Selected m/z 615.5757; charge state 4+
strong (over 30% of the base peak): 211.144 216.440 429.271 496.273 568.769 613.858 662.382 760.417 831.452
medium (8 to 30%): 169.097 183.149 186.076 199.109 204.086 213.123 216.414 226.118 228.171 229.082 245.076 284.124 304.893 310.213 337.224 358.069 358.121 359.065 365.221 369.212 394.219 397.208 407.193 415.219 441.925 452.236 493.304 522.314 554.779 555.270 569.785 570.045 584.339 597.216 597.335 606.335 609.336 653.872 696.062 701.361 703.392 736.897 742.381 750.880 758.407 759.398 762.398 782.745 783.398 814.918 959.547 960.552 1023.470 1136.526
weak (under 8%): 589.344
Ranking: {"(+42.01)-ADEQEKKAGHPPAVKAGGMRIVQ": "strong"}
Intensity explained: 41% | Bonds covered: 9 of 22 | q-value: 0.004 | Protein match: Death-associated protein 1 (HERILL_LOCUS11902, A0A7R8UYH0) | Position in protein: 2-24 | Taxon: Hermetia illucens | Precursor neutral mass: 2458.274 Da | Order not shown by the fragments: Q4-H10, P12-V14, G18-Q23
Annotation: {"703.392": "y(6)", "760.417": "y(7)", "831.452": "y(8)", "959.547": "y(9)", "613.858": "y(12)^2+", "662.382": "y(13)^2+", "441.925": "y(13)^3+", "782.745": "y(22)^3+", "229.082": "b(2)", "358.121": "b(3)", "1136.526": "b(10)", "568.769": "b(10)^2+", "750.880": "b(14)^2+", "814.918": "b(15)^2+", "653.872": "y(13)-17^2+", "597.216": "b(5)-18", "365.221": "internal PPAV", "394.219": "internal KAGH", "960.552": "y(9) iso1"}

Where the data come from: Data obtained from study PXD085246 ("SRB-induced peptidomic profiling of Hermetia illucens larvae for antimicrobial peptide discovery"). The material is from Hermetia illucens. Sample details: material: whole larvae; time: fifth-instar larvae, 24 h after challenge; treatment: untreated control; extract: 8 M urea lysate, ultrafiltration filtrate (peptides). Protease digestion: not performed. The instrument was Q Exactive HF-X, and the fragmentation method was HCD.